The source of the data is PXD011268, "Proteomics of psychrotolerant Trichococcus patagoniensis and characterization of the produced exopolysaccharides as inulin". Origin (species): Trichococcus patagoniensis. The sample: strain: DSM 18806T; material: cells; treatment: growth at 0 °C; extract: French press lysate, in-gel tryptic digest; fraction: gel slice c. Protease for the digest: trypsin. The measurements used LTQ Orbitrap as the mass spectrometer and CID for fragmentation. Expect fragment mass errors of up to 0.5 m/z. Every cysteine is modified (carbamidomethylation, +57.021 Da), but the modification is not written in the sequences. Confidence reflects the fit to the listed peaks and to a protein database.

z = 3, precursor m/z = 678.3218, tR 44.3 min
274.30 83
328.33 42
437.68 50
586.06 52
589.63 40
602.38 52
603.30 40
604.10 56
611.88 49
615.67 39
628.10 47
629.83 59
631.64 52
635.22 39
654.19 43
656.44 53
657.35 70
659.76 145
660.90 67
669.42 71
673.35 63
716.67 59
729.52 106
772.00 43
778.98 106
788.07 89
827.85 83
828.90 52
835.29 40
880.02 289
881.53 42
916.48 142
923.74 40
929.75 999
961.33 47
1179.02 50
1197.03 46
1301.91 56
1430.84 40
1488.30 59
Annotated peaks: y2 +VR at 274.30, y5 +SQL at 602.38, y6 +A at 673.35, y13^2 at 788.07, y14^2 +W at 881.53, b16^2 at 929.75, y6-NH3 at 656.44, b8-H2O at 961.33
Best match: TVAWYDNEMSYASQLVR - 99%
Monoisotopic mass: 2031.9360 Da; Error: +3.7 ppm; Intensity explained: 40%; Cleavages seen: 6 of 16; Protein: Glyceraldehyde-3-phosphate dehydrogenase (C8U37_105161, A0A2T5IN64); Protein positions: 309-325; Protein's organism: Trichococcus patagoniensis; Observed mass: 2031.944 Da; Stretches of unproven order: T1-A3, Y5-Y11, S13-L15